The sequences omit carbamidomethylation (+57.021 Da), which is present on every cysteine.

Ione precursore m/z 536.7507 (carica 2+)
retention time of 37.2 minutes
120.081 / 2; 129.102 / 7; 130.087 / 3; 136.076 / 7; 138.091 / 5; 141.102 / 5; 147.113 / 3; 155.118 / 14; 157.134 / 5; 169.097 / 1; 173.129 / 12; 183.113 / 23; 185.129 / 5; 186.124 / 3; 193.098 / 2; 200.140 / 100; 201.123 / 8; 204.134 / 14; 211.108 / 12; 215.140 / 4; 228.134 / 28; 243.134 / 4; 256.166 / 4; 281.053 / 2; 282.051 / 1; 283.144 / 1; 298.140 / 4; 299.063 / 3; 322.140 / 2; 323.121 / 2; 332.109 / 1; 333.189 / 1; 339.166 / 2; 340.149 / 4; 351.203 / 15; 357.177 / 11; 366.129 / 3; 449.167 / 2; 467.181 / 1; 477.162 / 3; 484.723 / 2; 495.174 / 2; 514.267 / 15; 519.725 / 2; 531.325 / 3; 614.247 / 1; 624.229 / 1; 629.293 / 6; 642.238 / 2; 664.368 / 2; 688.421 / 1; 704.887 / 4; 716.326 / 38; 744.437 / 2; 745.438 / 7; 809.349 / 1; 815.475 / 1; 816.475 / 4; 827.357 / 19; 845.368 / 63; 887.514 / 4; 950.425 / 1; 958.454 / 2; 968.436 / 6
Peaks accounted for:
147.11,y1
204.13,y2
351.20,y3
514.27,y4
629.29,y5
716.33,y6
845.37,y7
958.45,y8
228.13,b2
357.18,b3
129.10,y1-H2O
130.09,y1-NH3
186.12,y2-H2O
827.36,y7-H2O
211.11,b2-NH3
339.17,b3-H2O
340.15,b3-NH3
200.14,a2
215.14,internal LE-CO
243.13,internal LE
332.11,internal ESD
366.13,internal SDY
495.17,internal ESDY
120.08,imm. F
136.08,imm. Y
Candidates, best first:
#1 NLESDYFGK, probability 99%
Elemental formula: C48H69N11O17
Calculated mass: 1071.4873 Da
Matched intensity: 70%
Bond coverage: 8 of 8

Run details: The analysed material came from Homo sapiens. Fragmentation was carried out by HCD.